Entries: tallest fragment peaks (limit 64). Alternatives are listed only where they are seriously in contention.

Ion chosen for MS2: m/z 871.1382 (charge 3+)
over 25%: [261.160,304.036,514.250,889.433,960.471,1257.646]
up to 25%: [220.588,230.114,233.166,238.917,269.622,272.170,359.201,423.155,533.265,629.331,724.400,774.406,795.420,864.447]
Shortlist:
- FLVPTLSDPIASLPSLADQLSSSPR	90%
Modified residues: none | Chemical formula: C117H191N29O38 | Calculated monoisotopic mass: 2610.3905 Da | Bond coverage: 8 of 24 | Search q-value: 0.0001 | Species: Toxoplasma gondii | Observed mass: 2610.393 Da | Order not shown by the fragments: F1-L2, V3-L13, P14-L16, Q19-L20, P24-R25
Matched peaks:
1257.646 y12
261.160 b2
514.250 internal-PTLSD
960.471 y9
889.433 y8
629.331 y12 2+
533.265 y5
233.166 a2
272.170 y2
774.406 y7
359.201 y3

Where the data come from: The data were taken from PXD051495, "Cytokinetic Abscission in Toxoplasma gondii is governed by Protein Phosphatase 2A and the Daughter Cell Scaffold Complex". The sample was sourced from Toxoplasma gondii. enzyme=trypsin. For these measurements the instrument was Q Exactive HF.